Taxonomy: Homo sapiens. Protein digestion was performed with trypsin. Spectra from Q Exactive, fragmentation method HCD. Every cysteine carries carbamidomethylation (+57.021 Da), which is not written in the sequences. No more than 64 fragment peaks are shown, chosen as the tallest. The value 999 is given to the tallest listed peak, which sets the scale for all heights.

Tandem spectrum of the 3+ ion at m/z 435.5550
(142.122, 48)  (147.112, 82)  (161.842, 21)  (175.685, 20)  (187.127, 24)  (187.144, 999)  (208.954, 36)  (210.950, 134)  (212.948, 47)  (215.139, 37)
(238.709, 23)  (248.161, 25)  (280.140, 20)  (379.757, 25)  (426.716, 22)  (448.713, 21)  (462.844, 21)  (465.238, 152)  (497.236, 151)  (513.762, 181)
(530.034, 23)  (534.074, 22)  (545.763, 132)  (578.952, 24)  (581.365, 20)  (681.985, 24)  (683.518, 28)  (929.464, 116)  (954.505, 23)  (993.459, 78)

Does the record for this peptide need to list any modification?
Yes. Modification entry: oxidation on M9.

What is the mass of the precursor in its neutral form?
The value is 1303.643 Da, the product of (m/z − 1.00728) and 3.

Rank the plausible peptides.
TLPPSREEM[Oxidation]TK - 99%

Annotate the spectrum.
147.11: y1, 187.14: a2, 215.14: b2, 248.16: y2, 448.71: y7 2+, 465.24: y8-CH4SO 2+, 497.24: y8 2+, 513.76: y9-CH4SO 2+, 545.76: y9 2+, 929.46: y8-CH4SO, 993.46: y8

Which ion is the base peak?
m/z 187.144 represents a2, namely the first 2 residues (TL), charge 1+, minus CO.

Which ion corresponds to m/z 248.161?
m/z 248.161 is identified as y2, representing the last 2 residues (TK), charge 1+.